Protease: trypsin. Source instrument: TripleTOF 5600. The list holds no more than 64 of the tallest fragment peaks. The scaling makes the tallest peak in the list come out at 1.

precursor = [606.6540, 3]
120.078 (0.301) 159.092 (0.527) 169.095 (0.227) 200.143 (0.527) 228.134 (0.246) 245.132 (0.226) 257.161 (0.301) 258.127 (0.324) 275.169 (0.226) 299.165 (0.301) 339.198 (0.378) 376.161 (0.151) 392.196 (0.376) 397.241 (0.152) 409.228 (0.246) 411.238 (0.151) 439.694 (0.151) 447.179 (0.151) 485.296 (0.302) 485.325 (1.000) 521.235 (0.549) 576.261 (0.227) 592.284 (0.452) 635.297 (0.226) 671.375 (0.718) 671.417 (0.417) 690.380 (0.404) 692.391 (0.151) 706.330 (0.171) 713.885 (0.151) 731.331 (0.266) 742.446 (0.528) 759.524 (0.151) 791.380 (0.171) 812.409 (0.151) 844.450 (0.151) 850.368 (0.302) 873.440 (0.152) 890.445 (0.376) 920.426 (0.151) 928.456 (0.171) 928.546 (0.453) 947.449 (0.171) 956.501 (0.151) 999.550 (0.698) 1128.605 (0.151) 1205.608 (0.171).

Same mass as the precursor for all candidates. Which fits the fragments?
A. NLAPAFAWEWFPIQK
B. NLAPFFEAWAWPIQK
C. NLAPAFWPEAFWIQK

Choice B (NLAPFFEAWAWPIQK). The b and y ions that match come to 3 for A, 7 for B and 3 for C.

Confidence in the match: 99%
Fragment assignments:
  275.17 y2
  671.38 y5
  999.55 y8
  1128.61 y9
  228.13 b2
  299.17 b3
  890.45 b8
  257.16 y2-H2O
  200.14 a2
  392.20 int(PFF)
  521.24 int(PFFE)
  120.08 imm F
  159.09 imm W